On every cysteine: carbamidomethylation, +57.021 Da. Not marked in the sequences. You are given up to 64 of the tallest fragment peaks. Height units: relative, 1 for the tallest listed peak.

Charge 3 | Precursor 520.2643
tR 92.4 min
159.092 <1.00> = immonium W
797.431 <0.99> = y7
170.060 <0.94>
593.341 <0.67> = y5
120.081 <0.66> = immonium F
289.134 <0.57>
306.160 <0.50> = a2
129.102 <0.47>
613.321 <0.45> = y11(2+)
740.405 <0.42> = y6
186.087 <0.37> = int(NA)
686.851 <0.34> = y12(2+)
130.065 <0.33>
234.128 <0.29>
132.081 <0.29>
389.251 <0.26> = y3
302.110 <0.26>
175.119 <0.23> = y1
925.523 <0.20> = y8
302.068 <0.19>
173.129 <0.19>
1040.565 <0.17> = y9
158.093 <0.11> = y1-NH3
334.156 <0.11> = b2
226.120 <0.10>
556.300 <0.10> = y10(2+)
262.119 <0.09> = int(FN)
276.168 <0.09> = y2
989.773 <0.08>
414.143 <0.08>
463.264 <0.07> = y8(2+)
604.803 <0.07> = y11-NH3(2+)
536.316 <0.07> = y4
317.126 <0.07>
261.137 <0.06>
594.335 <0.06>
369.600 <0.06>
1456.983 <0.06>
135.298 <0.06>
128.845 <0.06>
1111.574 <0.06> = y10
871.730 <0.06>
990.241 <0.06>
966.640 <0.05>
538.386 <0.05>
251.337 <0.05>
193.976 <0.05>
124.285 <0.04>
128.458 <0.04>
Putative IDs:
1) WFNADKGFGFITR [very strong]
Error: -1.1 ppm; Matched intensity: 60%; Cleavages seen: 12 of 12; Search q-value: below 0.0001; Neutral mass: 1557.771 Da; Stretches of unproven order: none

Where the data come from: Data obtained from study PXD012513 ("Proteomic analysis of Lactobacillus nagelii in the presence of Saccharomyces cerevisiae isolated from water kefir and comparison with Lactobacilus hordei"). Cultures TCA-precipitated, acetone washed, urea lysis with glass-bead disruption, DTT reduction, chloroacetamide alkylation, trypsin digestion, C18 desalting; nanoLC C18 120 min gradient on Q Exactive HF, data-dependent HCD, label-free. Digestion of the proteins employed trypsin. Fragmentation: HCD; instrument: Q Exactive HF.